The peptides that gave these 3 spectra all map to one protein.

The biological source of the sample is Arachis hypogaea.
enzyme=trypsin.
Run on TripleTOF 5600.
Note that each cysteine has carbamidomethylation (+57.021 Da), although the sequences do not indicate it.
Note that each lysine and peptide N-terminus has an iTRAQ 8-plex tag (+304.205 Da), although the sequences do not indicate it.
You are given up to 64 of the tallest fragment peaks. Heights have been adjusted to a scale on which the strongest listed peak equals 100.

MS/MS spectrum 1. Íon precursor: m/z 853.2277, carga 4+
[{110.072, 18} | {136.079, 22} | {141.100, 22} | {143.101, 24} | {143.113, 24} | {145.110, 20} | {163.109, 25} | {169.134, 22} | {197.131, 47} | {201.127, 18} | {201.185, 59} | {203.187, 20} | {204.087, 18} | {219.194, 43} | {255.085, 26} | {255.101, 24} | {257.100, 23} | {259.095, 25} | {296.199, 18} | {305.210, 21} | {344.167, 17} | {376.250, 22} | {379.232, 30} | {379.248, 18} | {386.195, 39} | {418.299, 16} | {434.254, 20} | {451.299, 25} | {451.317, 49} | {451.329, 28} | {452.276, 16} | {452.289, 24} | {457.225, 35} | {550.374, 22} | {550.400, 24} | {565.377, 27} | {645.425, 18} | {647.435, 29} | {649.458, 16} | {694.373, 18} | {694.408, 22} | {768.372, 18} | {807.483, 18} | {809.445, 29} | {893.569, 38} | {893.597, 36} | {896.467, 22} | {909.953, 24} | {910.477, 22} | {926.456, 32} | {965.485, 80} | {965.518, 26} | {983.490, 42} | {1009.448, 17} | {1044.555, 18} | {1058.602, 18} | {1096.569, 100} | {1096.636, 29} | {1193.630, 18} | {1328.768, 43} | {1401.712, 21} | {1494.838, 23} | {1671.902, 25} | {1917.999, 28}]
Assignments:
immonium H 110.072
whole tag 305.210
y1 451.317
b1 452.276
y3 649.458
b3 694.408
b4 809.445
y5 893.569
b5 896.467
b6-H2O 965.485
b6 983.490
b7 1096.569
b8 1193.630
y9 1328.768
y12 1671.902
y14 1917.999
Call: FIEDSSIPVVTVFNNDPSNHPFVVK (confidence 0.99)

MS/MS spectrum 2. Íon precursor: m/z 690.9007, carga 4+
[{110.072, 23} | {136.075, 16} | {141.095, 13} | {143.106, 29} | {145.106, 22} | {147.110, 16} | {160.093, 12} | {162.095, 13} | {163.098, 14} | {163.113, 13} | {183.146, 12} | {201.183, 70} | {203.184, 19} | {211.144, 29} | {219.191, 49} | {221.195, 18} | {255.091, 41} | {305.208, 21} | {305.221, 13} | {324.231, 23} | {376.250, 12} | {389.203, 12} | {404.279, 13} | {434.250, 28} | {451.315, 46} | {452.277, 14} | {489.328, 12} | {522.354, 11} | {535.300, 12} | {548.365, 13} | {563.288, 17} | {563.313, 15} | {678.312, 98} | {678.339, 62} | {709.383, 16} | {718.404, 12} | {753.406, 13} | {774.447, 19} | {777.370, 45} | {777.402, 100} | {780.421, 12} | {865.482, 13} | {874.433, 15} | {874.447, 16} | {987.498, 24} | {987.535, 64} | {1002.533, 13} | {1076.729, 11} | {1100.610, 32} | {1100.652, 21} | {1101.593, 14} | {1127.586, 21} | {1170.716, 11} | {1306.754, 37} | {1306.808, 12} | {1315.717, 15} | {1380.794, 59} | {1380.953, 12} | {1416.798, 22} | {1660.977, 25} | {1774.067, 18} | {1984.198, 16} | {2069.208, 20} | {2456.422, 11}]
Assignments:
immonium H 110.072
whole tag 305.208
b1 434.250
y1 451.315
a2 535.300
b2 563.288
b3 678.312
y8²⁺ 774.447
b4 777.402
b5 874.447
b6 987.535
b7 1100.610
y6 1306.754
parent²⁺ 1380.794
y7-H2O 1416.798
y9 1660.977
y10 1774.067
y12 1984.198
Call: EEDVPLIIIQHNDGKK (confidence 0.99)

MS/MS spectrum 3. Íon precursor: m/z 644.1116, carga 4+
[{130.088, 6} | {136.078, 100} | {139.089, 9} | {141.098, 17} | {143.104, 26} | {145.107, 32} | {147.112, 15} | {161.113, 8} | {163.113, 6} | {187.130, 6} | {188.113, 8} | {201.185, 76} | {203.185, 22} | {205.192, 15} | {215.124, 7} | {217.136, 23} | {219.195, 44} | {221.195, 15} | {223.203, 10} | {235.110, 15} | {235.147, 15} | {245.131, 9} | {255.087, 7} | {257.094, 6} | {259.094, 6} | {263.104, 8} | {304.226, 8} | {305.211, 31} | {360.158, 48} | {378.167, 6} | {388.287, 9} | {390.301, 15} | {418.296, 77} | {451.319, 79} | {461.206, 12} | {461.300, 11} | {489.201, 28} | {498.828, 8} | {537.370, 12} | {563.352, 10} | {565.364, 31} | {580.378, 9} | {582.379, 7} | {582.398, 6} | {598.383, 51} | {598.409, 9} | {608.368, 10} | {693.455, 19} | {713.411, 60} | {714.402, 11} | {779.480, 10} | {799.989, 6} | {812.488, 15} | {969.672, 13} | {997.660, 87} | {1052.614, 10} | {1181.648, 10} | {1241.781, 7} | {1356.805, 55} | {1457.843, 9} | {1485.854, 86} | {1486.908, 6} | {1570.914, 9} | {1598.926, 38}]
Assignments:
immonium Y 136.078
internal FD 263.104
whole tag 305.211
internal YVD 378.167
a1 390.301
b1 418.296
y1 451.319
a2 537.370
b2 565.364
y2-H2O 580.378
y2 598.383
y3 713.411
y4 812.488
a3 969.672
b3 997.660
b5 1241.781
b6 1356.805
b7 1485.854
b8 1598.926
Call: LFKPFDELYVDFK (confidence 0.99)

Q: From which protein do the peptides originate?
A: Protein disulfide-isomerase (Ahy_A07g033739, A0A445C9Y8).

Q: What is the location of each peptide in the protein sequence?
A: LFKPFDELYVDFK (219-231), FIEDSSIPVVTVFNNDPSNHPFVVK (241-265), EEDVPLIIIQHNDGKK (325-340).

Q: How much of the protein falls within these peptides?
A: They cover 54 of 509 residues (11%).